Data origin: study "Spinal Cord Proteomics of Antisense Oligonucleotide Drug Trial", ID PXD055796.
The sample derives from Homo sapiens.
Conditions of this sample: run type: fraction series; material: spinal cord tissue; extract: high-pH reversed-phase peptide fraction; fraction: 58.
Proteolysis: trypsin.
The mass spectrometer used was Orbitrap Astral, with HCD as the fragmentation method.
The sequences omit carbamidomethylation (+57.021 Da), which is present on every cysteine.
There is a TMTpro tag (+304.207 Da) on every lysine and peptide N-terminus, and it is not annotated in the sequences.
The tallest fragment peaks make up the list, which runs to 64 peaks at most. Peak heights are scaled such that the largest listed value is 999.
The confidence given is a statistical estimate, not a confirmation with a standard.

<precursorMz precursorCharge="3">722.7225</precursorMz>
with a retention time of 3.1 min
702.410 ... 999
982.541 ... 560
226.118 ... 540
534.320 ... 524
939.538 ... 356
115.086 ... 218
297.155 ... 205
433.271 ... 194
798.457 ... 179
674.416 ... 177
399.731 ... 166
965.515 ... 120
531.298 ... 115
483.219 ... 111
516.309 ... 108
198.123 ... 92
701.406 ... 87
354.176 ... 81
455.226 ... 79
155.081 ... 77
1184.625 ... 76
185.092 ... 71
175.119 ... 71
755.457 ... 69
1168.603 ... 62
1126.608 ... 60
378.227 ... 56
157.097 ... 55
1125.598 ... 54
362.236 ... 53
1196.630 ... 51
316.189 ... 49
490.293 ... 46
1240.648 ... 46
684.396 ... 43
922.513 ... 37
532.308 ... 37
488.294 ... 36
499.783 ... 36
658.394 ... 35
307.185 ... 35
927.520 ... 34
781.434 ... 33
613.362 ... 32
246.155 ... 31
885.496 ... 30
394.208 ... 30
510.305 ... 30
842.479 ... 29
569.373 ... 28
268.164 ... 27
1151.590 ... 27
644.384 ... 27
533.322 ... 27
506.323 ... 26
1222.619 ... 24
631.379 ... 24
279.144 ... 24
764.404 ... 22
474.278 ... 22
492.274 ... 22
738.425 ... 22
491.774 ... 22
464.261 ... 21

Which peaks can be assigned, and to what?
175.119 -> y1 +R | 246.155 -> y2 +A | 474.278 -> y4 +AR[Deamidated] | 531.298 -> y5 +G | 644.384 -> y6 +L | 701.406 -> y7 +G | 798.457 -> y8 +P | 399.731 -> y8++ | 885.496 -> y9 +S | 982.541 -> y10 +P | 491.774 -> y10++ | 1168.603 -> y12 +GE | 362.236 -> b1 +G | 433.271 -> b2 +A | 534.320 -> b3 +T | 631.379 -> b4 +P | 702.410 -> b5 +A | 927.520 -> b7 +PQ | 1184.625 -> b10 +AGE | 781.434 -> y8-NH3 | 965.515 -> y10-NH3 | 1151.590 -> y12-NH3 | 1222.619 -> y13-NH3 | 516.309 -> b3-H2O | 613.362 -> b4-H2O | 684.396 -> b5-H2O | 506.323 -> a3 | 674.416 -> a5 | 155.081 -> int PG | 157.097 -> int PS-CO | 185.092 -> int PS | 198.123 -> int PQ-CO | 226.118 -> int PQ | 268.164 -> int PGL | 297.155 -> int APQ | 354.176 -> int PQAG | 394.208 -> int PAPQ | 483.219 -> int PQAGE | 492.274 -> y10++ isotope

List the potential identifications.
1. GATPAPQAGEPSPGLGAR[Deamidated]AR, strong

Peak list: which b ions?
b1, b2, b3, b4, b5, b7 and b10.

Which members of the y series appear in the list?
y1, y2, y4, y5, y6, y7, y8, y9, y10 and y12.

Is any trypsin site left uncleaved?
None were missed.